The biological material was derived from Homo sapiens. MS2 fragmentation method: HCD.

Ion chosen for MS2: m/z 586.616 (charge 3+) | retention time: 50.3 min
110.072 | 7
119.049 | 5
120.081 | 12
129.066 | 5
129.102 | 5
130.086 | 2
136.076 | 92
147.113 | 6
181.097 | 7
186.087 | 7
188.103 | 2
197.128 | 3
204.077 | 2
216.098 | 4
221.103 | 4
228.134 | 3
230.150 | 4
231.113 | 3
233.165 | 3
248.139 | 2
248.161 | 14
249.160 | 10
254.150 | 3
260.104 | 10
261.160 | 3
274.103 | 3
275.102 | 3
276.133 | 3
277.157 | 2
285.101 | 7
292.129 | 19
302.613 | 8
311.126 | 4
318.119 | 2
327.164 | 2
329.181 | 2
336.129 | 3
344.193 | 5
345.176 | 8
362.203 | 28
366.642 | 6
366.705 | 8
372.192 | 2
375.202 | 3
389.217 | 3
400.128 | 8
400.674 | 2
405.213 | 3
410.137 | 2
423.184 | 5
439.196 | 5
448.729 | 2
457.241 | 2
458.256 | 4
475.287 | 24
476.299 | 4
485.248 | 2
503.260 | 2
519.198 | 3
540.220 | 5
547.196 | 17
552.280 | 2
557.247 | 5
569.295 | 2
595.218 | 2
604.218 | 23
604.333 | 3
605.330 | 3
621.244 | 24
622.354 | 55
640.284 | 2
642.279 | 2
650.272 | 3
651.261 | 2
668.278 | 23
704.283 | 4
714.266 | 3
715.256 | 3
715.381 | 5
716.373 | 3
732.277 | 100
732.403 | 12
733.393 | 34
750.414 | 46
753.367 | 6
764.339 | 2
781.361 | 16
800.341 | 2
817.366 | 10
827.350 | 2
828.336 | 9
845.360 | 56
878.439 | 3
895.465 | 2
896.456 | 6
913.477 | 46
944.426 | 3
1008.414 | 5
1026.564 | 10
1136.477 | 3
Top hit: HM[+15.9949]DFGQLYQFLNTK (near certain, 99%)
Chemical formula: C80H116N20O23S | Share of listed intensity explained: 87% | Backbone bonds with an ion: 12 of 13 | Residues whose order the peaks leave open: H1-M2
Peak labels: 110.072: Imm-H, 120.081: Imm-F, 129.102: y(1)-H2O, 130.086: y(1)-NH3, 136.076: Imm-Y, 147.113: y(1), 186.087: GQ internal, 188.103: NT-CO internal, 216.098: NT internal, 221.103: b(2)-CH4SO, 228.134: LN internal, 230.150: y(2)-H2O, 233.165: FL-CO internal, 248.139: QF-CO internal, 248.161: y(2), 249.160: LY-CO internal, 261.160: FL internal, 274.103: b(4)^2, 276.133: QF internal, 277.157: LY internal, 285.101: b(2), 292.129: YQ internal, 302.613: b(5)^2, 329.181: LNT internal, 336.129: b(3)-CH4SO, 344.193: y(3)-H2O, 345.176: y(3)-NH3, 362.203: y(3), 366.642: b(6)^2, 366.705: y(6)-H2O^2, 375.202: FLN internal, 389.217: QFL internal, 400.128: b(3), 405.213: QLY internal, 410.137: M[+15.9949]DF internal, 423.184: b(7)^2, 439.196: YQF internal, 448.729: y(7)-NH3^2, 457.241: y(7)^2, 458.256: y(4)-NH3, 475.287: y(4), 503.260: QFLN internal, 519.198: a(4), 540.220: b(5)-CH4SO, 547.196: b(4), 552.280: LYQF internal, 569.295: y(9)-NH3^2, 604.218: b(5), 605.330: y(5)-NH3, 622.354: y(5), 642.279: b(10)^2, 668.278: b(6)-CH4SO, 704.283: a(6), 714.266: b(6)-H2O, 715.256: b(6)-NH3, 732.277: b(6), 732.403: y(6)-H2O, 733.393: y(6)-NH3, 750.414: y(6), 781.361: b(7)-CH4SO, 817.366: a(7), 827.350: b(7)-H2O, 828.336: b(7)-NH3, 845.360: b(7), 895.465: y(7)-H2O, 896.456: y(7)-NH3, 913.477: y(7), 944.426: b(8)-CH4SO, 1026.564: y(8), 1136.477: b(9)